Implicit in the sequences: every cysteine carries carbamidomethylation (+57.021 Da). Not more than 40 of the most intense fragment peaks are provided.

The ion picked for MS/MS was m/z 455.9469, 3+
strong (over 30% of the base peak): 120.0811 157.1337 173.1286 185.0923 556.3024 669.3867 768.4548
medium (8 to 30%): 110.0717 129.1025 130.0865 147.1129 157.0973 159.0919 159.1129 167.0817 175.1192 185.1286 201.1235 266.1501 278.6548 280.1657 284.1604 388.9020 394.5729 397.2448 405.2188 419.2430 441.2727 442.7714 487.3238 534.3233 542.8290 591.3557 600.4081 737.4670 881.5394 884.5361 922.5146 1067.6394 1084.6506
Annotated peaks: 147.1129 (y1 +K), 487.3238 (y4 +NLL), 600.4081 (y5 +L), 737.4670 (y6 +H), 884.5361 (y7 +F), 442.7714 (y7(2+)), 1084.6506 (y9 +SL), 542.8290 (y9(2+)), 591.3557 (y10(2+) +P), 394.5729 (y10(3+)), 185.1286 (b2 +LA), 129.1025 (y1-H2O), 130.0865 (y1-NH3), 157.1337 (a2), 110.0717 (imm H), 120.0811 (imm F)
Suggested sequence: LAPSLFHLNLLK
Confidence in the match: firm, 99%
Mods: none | Formula: C66H108N16O15 | Calculated mass: 1364.8180 Da | Mass error: +0.6 ppm | Intensity explained: 40% | Protein: StAR-related lipid transfer protein 13 (STARD13, Q9Y3M8) | Location: 814-825 | Organism: Homo sapiens | Neutral mass: 1364.819 Da | Order not shown by the fragments: L1-A2, S4-L5, N9-L11
Probable co-eluting peptide: SLPSVLVIHLMR (3+, m/z 455.61): 175.1192 (y1), 201.1235 (b2), 419.2430 (y3), 556.3024 (y4), 669.3867 (y5), 768.4548 (y6), 881.5394 (y7), 1067.6394 (y9)

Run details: Origin (species): Homo sapiens. The sample: material: kidney tissue; method: LC-MS/MS, Q Exactive HF. The experiment used HCD for fragmentation.